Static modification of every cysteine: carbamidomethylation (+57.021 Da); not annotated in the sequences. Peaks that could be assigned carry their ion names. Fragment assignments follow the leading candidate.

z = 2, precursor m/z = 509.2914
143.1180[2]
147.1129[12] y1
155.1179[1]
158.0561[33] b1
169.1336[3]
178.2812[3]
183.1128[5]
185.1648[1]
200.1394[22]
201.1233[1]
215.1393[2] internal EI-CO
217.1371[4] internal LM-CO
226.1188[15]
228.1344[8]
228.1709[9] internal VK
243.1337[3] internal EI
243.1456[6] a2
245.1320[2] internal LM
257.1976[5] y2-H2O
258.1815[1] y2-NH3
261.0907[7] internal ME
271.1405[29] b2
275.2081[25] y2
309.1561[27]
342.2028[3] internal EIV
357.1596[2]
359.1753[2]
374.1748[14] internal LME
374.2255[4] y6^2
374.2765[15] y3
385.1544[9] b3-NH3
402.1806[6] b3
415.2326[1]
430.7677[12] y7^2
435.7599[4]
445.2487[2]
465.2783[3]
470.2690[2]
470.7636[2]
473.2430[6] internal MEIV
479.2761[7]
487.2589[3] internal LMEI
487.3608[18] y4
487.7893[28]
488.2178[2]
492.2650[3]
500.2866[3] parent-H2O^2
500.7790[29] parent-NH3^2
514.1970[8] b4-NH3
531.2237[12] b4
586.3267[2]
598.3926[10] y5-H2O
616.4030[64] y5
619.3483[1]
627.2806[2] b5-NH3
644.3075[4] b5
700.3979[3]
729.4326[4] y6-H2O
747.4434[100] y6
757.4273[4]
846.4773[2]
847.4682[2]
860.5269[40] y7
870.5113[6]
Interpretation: (+43.01)-NLMEIVKK
Assignment confidence: 0.85
Other contenders: none found
Modifications: carbamylation on the N-terminus | Precursor error: -0.6 ppm | Explained intensity: 75% | Cleavages seen: 7 of 7 | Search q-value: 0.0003 | Order not fixed by the main ion series: none

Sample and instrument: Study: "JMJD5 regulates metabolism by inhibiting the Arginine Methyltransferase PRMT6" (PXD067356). Organisms in this study: Homo sapiens and Mus musculus. Sample conditions: genotype: JMJD5 catalytically dead mutant. Digested with trypsin. The peptide ions were fragmented by HCD; the mass spectrometer was Orbitrap Fusion Lumos.